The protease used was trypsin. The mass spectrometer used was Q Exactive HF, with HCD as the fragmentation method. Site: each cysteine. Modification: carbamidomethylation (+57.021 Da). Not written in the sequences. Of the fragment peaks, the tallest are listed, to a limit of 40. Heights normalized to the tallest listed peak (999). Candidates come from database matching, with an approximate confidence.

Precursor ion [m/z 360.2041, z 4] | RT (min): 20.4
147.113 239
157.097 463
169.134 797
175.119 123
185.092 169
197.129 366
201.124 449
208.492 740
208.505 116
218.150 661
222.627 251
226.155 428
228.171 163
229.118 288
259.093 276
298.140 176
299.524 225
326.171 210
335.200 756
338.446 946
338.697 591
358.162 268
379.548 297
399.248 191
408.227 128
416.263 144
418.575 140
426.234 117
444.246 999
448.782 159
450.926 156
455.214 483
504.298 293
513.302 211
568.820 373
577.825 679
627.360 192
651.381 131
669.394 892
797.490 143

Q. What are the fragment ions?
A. {"147.113": "y(1)", "218.150": "y(2)", "444.246": "y(4)", "222.627": "y(4) 2+", "669.394": "y(6)", "335.200": "y(6) 2+", "797.490": "y(7)", "399.248": "y(7) 2+", "448.782": "y(8) 2+", "299.524": "y(8) 3+", "513.302": "y(9) 2+", "577.825": "y(10) 2+", "627.360": "y(11) 2+", "418.575": "y(11) 3+", "450.926": "y(12) 3+", "338.446": "y(12) 4+", "185.092": "b(2)", "201.124": "y(2)-NH3", "426.234": "y(4)-H2O", "651.381": "y(6)-H2O", "504.298": "y(9)-H2O 2+", "568.820": "y(10)-H2O 2+", "157.097": "a(2)", "169.134": "int(PV-CO)", "197.129": "int(PV)", "226.155": "int(KP)", "228.171": "int(VK)", "229.118": "int(VE)", "259.093": "int(EE)", "298.140": "int(PEA)", "326.171": "int(PVE)", "358.162": "int(VEE)", "455.214": "int(PVEE)", "338.697": "y(12) 4+ iso1"}

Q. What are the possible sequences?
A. SPVEEVKPKPEAK
Est. probability: 99%